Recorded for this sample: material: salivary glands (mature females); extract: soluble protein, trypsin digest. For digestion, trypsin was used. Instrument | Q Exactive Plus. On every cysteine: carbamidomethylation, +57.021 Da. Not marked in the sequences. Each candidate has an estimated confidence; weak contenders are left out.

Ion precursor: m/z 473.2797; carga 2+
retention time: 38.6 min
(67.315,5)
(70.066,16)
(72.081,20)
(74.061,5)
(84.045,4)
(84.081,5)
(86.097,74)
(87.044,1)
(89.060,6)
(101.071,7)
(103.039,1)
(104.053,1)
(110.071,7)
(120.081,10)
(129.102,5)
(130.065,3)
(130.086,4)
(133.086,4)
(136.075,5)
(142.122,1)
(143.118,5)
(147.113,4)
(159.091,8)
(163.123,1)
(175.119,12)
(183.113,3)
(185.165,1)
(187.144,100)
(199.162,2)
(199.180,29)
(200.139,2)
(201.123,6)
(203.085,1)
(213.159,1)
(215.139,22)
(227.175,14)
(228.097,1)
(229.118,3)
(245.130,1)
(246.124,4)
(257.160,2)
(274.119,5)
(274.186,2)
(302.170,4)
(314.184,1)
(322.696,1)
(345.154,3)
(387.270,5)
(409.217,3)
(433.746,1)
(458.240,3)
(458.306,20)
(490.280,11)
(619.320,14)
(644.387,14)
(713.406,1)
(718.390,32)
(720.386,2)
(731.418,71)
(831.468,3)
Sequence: TLSWALVR, secure, 99%
Modified residues: none
Monoisotopic mass: 944.5444 Da
Intensity explained: 64%
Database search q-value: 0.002
Observed mass: 944.545 Da
What each peak is:
Imm-V	72.081
a1	74.061
Imm-L/I	86.097
Imm-W	159.091
y1	175.119
LS-18 internal	183.113
LV-28 internal	185.165
a2	187.144
LS internal	201.123
LV internal	213.159
b2	215.139
SW-28 internal	246.124
y2-17	257.160
SW internal	274.119
y2	274.186
b3	302.170
y5-17(2+)	314.184
y5(2+)	322.696
SWA internal	345.154
y3	387.270
LSWA internal	458.240
y4	458.306
y5	644.387
y6-18	713.406
y6	731.418